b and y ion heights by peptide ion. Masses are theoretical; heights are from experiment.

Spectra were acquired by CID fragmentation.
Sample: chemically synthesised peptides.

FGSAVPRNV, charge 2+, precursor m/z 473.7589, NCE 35
205.0972 = 4 <b2>,
232.1292 = 1 <y2>,
243.1452 = 1 <y4^2>,
292.1292 = 4 <b3>,
328.1979 = 1 <y6^2>,
358.1979 = 1 <b7^2>,
363.1663 = 21 <b4>,
371.7140 = 2 <y7^2>,
388.2303 = 1 <y3>,
400.2247 = 1 <y8^2>,
415.2194 = 3 <b8^2>,
462.2347 = 32 <b5>,
485.2831 = 100 <y4>,
559.2875 = 1 <b6>,
584.3515 = 15 <y5>,
655.3886 = 6 <y6>,
715.3886 = 1 <b7>,
742.4206 = 7 <y7>,
799.4421 = 2 <y8>,
829.4315 = 1 <b8>

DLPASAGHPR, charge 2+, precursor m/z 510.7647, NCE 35
175.1190 = 1 <y1>,
229.1183 = 2 <b2>,
272.1717 = 6 <y2>,
312.6642 = 1 <y6^2>,
326.1711 = 1 <b3>,
348.1828 = 1 <y7^2>,
396.7092 = 100 <y8^2>,
397.2082 = 100 <b4>,
409.2306 = 1 <y3>,
423.7089 = 1 <b9^2>,
453.2512 = 9 <y9^2>,
466.2521 = 6 <y4>,
484.2402 = 1 <b5>,
537.2892 = 5 <y5>,
555.2773 = 1 <b6>,
612.2988 = 1 <b7>,
624.3212 = 7 <y6>,
695.3583 = 3 <y7>,
749.3577 = 5 <b8>,
792.4111 = 10 <y8>,
846.4105 = 1 <b9>

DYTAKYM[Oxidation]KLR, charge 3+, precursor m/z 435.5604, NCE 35
144.6051 = 1 <y2^2>,
175.1190 = 3 <y1>,
208.6526 = 1 <y3^2>,
279.0975 = 9 <b2>,
282.1703 = 1 <y4^2>,
288.2030 = 3 <y2>,
290.1423 = 1 <b5^2>,
363.7020 = 5 <y5^2>,
371.6740 = 2 <b6^2>,
380.1452 = 6 <b3>,
416.2980 = 7 <y3>,
427.7495 = 2 <y6^2>,
445.1917 = 1 <b7^2>,
451.1823 = 1 <b4>,
463.2680 = 38 <y7^2>,
509.2391 = 1 <b8^2>,
513.7919 = 100 <y8^2>,
563.3334 = 2 <y4>,
565.7812 = 2 <b9^2>,
579.2773 = 1 <b5>,
595.3235 = 4 <y9^2>,
726.3967 = 3 <y5>,
742.3406 = 1 <b6>,
854.4917 = 1 <y6>,
889.3760 = 1 <b7>,
925.5288 = 1 <y7>,
1017.4710 = 1 <b8>,
1026.5764 = 1 <y8>

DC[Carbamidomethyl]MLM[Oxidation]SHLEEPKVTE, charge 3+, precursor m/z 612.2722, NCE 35
249.1081 = 2 <y2>,
276.0649 = 20 <b2>,
287.1658 = 2 <y5^2>,
348.1765 = 2 <y3>,
407.1053 = 7 <b3>,
416.2083 = 3 <y7^2>,
446.1615 = 4 <b7^2>,
472.7504 = 4 <y8^2>,
476.2715 = 2 <y4>,
502.7036 = 8 <b8^2>,
520.1894 = 11 <b4>,
541.2798 = 6 <y9^2>,
567.2249 = 16 <b9^2>,
573.3243 = 43 <y5>,
631.7462 = 6 <b10^2>,
658.3135 = 21 <y11^2>,
667.2248 = 5 <b5>,
702.3668 = 7 <y6>,
714.8556 = 70 <y12^2>,
744.3200 = 9 <b12^2>,
754.2568 = 5 <b6>,
780.3759 = 100 <y13^2>,
793.8542 = 5 <b13^2>,
831.4094 = 6 <y7>,
844.3781 = 38 <b14^2>,
860.3912 = 4 <y14^2>,
891.3157 = 2 <b7>,
944.4935 = 2 <y8>,
1004.3998 = 2 <b8>,
1081.5524 = 1 <y9>,
1133.4424 = 1 <b9>,
1168.5845 = 1 <y10>,
1262.4850 = 1 <b10>,
1315.6199 = 1 <y11>,
1359.5377 = 1 <b11>,
1487.6327 = 1 <b12>